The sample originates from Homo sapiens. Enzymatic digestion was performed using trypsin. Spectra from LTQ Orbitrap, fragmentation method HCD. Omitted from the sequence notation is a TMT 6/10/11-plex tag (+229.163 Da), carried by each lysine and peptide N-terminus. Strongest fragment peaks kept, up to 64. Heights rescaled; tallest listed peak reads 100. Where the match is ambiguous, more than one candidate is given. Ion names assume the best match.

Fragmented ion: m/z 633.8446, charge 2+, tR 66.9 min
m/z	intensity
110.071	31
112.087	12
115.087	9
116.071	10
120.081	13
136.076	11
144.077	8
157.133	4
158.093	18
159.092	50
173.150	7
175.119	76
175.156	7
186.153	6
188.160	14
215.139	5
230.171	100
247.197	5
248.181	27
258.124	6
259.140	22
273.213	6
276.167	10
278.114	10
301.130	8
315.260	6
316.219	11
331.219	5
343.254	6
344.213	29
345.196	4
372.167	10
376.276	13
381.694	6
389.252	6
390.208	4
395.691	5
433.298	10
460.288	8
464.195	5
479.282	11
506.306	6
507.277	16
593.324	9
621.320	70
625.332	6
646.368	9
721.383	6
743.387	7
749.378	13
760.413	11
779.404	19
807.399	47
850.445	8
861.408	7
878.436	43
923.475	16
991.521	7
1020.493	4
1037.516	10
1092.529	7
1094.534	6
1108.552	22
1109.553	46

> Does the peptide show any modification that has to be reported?
No, there is none to report.

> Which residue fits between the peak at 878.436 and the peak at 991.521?
A residue mass of 113.084, that of leucine or isoleucine (L/I), matches the observed gap of 113.085.

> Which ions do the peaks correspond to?
112.087  imm. R-NH3
136.076  imm. Y
158.093  y1-NH3
159.092  imm. W
175.119  y1
215.139  internal IT
230.171  whole tag
258.124  internal WA
259.140  y2-NH3
276.167  y2
278.114  internal YN
301.130  internal NW
316.219  a1
344.213  b1
372.167  internal NWA
389.252  y3
460.288  y4
464.195  internal YNW
479.282  a2
507.277  b2
593.324  a3
621.320  b3
625.332  parent-NH3++
646.368  y5
743.387  y6-NH3
760.413  y6
779.404  a4
807.399  b4
850.445  a5
861.408  b5-NH3
878.436  b5
923.475  y7
991.521  b6

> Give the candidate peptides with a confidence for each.
1) NYNWAITR (99%)

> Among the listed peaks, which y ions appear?
y1, y2, y3, y4, y5, y6 and y7.